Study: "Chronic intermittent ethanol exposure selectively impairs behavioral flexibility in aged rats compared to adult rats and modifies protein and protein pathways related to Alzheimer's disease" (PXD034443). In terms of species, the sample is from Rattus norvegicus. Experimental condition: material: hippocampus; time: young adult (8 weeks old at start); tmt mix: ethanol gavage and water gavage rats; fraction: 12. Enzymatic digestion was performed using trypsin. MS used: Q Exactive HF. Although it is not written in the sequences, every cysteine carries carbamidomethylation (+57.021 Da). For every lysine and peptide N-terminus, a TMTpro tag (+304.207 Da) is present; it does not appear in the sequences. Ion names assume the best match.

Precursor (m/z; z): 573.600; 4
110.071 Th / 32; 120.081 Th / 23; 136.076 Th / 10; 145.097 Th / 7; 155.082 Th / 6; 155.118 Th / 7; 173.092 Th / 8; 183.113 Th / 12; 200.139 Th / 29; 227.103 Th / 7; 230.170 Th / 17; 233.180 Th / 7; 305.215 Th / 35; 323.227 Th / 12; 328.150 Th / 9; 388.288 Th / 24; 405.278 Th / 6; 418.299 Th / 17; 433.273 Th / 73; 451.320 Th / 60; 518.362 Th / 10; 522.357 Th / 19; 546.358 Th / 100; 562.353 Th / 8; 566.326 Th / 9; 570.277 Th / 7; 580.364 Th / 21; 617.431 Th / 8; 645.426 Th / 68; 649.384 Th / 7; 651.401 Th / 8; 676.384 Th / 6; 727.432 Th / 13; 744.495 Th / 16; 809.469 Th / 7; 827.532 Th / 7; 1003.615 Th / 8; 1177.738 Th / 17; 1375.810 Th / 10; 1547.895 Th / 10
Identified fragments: y1 451.320, y2 580.364, y3 727.432, y6 1375.810, y8 1547.895, b1 433.273, b2 546.358, b3 645.426, b4 744.495, y2-18 562.353, b5-18 827.532, a1 405.278, a2 518.362, a3 617.431, int. TA-28 145.097, int. TA-18 155.082, int. TA 173.092, int. TDK 649.384, F immonium 120.081, tag ion 305.215
Call: QLVVTATDKFEK
Estimated probability: 99%
Molecular formula: C86[13C]21H178N18[15N]6O29
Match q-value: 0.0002
Observed mass: 2290.371 Da